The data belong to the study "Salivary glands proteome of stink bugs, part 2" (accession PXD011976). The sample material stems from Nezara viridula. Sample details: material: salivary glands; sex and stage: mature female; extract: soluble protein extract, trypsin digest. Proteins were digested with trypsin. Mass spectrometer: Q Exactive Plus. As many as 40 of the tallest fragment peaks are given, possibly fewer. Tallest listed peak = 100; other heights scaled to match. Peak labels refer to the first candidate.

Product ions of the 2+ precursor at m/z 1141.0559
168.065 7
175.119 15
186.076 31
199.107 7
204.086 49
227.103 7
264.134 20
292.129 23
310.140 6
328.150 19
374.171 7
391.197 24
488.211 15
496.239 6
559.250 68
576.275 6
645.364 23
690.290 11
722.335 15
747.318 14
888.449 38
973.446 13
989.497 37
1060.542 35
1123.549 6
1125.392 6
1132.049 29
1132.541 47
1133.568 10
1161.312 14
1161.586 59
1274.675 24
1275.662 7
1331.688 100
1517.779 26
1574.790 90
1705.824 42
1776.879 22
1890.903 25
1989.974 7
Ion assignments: 175.119 [y1 +R]; 645.364 [y6]; 888.449 [y9 +GGE]; 989.497 [y10 +T]; 1060.542 [y11 +A]; 1161.586 [y12 +T]; 1274.675 [y13 +L]; 1331.688 [y14 +G]; 1517.779 [y15 +W]; 1574.790 [y16 +G]; 1705.824 [y17 +M]; 1776.879 [y18 +A]; 1890.903 [y19 +N]; 1989.974 [y20 +V]; 292.129 [b2 +QY]; 391.197 [b3 +V]; 576.275 [b5 +NA]; 374.171 [b3-17]; 488.211 [b4-17]; 559.250 [b5-17]; 690.290 [b6-17]; 747.318 [b7-17]; 264.134 [a2]; 1132.049 [precursor-18^2+]; 1132.541 [precursor-17^2+]
Top hit: QYVNAMGWGLTATGGEGSNVLR 99%
Mass error: +0.7 ppm | Explained intensity: 80% | Bonds covered: 14 of 21 | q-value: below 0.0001 | From protein: Peptidase S1 domain-containing protein (NEZAVI_LOCUS7034, A0A9P0H897) | Position in protein: 164-185 | Precursor neutral mass: 2280.097 Da